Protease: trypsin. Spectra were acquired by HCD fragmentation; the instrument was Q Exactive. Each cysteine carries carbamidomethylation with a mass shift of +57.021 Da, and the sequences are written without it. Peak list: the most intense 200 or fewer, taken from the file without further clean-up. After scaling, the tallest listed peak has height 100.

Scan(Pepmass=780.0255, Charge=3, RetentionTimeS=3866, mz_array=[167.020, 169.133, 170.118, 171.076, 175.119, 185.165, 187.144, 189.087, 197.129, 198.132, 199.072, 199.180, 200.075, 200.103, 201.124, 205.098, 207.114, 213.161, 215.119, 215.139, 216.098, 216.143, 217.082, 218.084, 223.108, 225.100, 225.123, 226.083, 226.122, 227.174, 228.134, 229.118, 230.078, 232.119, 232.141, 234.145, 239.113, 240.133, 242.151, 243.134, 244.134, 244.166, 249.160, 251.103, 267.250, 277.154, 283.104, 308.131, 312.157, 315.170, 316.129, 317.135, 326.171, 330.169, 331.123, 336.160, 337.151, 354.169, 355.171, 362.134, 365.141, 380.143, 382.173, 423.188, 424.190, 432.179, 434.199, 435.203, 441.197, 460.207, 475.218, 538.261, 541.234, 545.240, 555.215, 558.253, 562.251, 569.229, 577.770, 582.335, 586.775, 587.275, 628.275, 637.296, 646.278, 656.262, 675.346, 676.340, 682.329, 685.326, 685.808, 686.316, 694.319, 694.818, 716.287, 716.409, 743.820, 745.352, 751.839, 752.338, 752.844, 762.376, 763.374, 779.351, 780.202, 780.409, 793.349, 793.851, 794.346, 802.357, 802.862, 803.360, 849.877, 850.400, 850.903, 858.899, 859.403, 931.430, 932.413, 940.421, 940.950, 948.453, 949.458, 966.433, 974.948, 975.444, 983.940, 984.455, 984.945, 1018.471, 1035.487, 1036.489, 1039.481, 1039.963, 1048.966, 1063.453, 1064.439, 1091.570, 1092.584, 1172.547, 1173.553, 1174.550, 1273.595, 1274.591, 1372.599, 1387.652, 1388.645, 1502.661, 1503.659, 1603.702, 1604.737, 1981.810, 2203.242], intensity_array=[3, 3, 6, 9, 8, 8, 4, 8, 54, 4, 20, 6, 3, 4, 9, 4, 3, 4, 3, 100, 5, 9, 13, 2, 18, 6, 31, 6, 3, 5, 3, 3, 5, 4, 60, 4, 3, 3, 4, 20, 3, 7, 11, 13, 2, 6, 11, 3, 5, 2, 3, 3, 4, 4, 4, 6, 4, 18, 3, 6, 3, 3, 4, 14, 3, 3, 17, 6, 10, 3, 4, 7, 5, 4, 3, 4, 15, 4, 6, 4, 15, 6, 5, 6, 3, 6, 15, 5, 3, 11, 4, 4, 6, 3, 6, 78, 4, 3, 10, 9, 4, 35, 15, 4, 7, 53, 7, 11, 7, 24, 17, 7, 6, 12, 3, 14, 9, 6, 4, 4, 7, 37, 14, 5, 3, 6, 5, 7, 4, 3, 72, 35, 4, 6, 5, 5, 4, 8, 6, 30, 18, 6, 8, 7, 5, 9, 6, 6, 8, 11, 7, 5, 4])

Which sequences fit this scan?
ELESYLTDNTHSWSLQSDGR (0.99)

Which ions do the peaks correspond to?
215.14 a2, 1035.49 y9, 232.14 y2, 948.45 y8, 762.38 y7, 1036.49 y9 isotope, 225.12 b2-H2O, 1172.55 y10, 802.36 y14++, 199.07 internal-ES-H2O, 243.13 b2, 223.11 internal-SY-CO, 1173.55 y10 isotope, 354.17 b3-H2O, 434.20 y4, 802.86 y14++ isotope, 763.37 y7 isotope, 675.35 y6, 562.25 y5, 586.78 y10++, 858.90 y15++, 949.46 y8 isotope, 217.08 internal-ES, 251.10 internal-SY, 850.40 y15-NH3++, 1603.70 y14, 685.33 y12-H2O++, 249.16 internal-YL-CO, 793.85 y14-NH3++, 751.84 y13++, 441.20 b4-H2O, 752.34 y13++ isotope, 216.14 a2 isotope, 859.40 y15++ isotope, 1387.65 y12, 201.12 internal-SL, 1503.66 y13 isotope, 1273.60 y11, 175.12 y1, 189.09 internal-ES-CO, 794.35 y14-NH3++ isotope, 803.36 y14++ 2nd isotope, 793.35 y14-H2O++, 1274.59 y11 isotope, 637.30 y11++, 577.77 y10-H2O++, 975.44 y17-NH3++, 225.10 internal-HS, 362.13 internal-ESY-H2O, 694.32 y12++, 277.15 internal-YL, 1174.55 y10 2nd isotope, 931.43 y8-NH3, 1039.96 y18-NH3++, 587.28 y10++ isotope, 1388.65 y12 isotope, 1502.66 y13, 435.20 y4 isotope, 216.10 internal-NT, 1372.60 b12-H2O, 230.08 internal-DN, 983.94 y17++, 242.15 internal-LQ, 331.12 internal-TDN, 545.24 y5-NH3, 752.84 y13++ 2nd isotope, 940.42 y16++, 685.81 y12-NH3++, 850.90 y15-NH3++ isotope, 1018.47 y9-NH3, 745.35 y7-NH3, 239.11 internal-TH, 380.14 internal-ESY, 244.13 b2 isotope, 974.95 y17-H2O++, 694.82 y12++ isotope, 355.17 b3-H2O isotope, 200.08 internal-ES-H2O isotope, 218.08 internal-ES isotope

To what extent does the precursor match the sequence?
Theory gives m/z 780.0243; the error is then +1.6 ppm.

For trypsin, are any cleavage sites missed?
Count: 0.

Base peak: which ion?
m/z: 215.139 | Ion: a2 | Description: the first 2 residues (EL), charge 1+, minus CO